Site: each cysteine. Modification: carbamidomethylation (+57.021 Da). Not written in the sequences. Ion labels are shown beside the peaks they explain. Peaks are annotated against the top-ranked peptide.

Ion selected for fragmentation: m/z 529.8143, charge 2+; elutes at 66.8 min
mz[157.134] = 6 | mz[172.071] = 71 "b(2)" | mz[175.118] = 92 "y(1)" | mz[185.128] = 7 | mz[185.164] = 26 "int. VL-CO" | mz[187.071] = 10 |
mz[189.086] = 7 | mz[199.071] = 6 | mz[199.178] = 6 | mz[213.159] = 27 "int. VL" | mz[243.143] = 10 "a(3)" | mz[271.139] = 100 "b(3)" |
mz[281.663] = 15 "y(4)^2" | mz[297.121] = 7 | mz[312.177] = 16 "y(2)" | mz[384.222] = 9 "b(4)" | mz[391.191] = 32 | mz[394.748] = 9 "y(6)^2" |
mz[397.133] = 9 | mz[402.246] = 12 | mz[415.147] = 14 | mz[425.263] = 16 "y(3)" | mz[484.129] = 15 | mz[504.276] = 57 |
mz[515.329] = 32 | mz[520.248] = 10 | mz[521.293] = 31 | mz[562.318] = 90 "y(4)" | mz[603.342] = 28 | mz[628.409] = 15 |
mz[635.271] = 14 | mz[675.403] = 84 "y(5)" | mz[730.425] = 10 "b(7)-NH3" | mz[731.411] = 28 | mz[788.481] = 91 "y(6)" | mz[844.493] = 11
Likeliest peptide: NGVLLHIHR
Reliability: 99%
Modified residues: none; Formula: C47H79N17O11; Precursor error: -0.4 ppm; Matched intensity: 65%; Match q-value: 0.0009

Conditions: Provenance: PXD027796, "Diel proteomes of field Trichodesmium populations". The digest was prepared with trypsin. Run on Q Exactive HF.